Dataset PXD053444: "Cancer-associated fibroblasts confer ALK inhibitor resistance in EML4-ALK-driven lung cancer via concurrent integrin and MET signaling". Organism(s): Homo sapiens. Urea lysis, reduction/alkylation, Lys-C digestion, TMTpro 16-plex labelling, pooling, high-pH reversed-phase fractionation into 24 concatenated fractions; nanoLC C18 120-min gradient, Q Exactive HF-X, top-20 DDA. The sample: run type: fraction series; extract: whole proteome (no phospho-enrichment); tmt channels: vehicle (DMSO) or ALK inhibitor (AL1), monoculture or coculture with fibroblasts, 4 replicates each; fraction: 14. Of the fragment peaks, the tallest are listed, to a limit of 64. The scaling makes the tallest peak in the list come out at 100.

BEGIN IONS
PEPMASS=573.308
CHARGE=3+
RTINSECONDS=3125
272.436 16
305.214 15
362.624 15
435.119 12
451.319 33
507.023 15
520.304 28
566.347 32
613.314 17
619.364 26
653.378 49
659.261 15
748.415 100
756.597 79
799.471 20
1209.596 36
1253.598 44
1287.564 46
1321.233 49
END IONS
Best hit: [TMTpro]-SQVEWMSDK[TMTpro]
Confidence: almost certain, 99%
Mods: a TMTpro tag on the N-terminus and a TMTpro tag on K9
Chemical formula: C63[13C]14H122N14[15N]4O23S
Calculated monoisotopic mass: 1716.9002 Da
Explained intensity: 40%
Cleavages seen: 5 of 8
Species: Homo sapiens
Assigned peaks: 451.319: y1; 566.347: y2; 653.378: y3; 520.304: b2; 748.415: b4; 305.214: intact tag